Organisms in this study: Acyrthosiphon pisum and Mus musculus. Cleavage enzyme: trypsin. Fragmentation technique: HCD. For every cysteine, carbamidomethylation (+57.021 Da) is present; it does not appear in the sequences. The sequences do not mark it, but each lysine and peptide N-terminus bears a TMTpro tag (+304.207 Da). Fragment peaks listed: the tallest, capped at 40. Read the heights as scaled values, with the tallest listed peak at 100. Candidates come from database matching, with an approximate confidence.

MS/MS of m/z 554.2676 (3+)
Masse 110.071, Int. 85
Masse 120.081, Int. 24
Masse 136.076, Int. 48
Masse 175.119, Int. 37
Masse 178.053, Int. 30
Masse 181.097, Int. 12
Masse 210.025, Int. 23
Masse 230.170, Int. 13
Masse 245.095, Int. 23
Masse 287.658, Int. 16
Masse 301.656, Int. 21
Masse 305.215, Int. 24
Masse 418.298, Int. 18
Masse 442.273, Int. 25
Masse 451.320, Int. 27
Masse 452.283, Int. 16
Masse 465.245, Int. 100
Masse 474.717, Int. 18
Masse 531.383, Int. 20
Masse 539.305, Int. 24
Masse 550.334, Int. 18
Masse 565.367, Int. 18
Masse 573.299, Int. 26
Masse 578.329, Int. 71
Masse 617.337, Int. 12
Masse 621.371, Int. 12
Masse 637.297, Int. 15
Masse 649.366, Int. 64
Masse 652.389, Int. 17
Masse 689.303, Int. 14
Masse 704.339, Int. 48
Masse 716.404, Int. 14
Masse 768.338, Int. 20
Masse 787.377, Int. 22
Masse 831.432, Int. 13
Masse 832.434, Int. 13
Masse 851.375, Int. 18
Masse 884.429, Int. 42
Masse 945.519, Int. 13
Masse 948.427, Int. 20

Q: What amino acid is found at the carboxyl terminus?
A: Residue: arginine (R).

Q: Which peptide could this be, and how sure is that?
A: CLAPM[Oxidation]MSEVM[Oxidation]R
Probability: 0.95

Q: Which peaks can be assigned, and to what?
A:
175.119	y1
305.215	whole tag
465.245	b1
550.334	a2
573.299	y5-CH4SO
578.329	b2
621.371	a3
637.297	y5
649.366	b3
704.339	y6-CH4SO
768.338	y6
851.375	y7-CH4SO
948.427	y8-CH4SO

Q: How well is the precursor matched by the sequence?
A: Calculated m/z: 554.2665; error: +1.9 ppm.

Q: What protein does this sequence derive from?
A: Trifunctional enzyme subunit alpha, mitochondrial (Hadha, Q8BMS1, Mus musculus), residues 550 to 560.

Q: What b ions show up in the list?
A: b1, b2 and b3.

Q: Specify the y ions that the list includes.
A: y1, y5 and y6.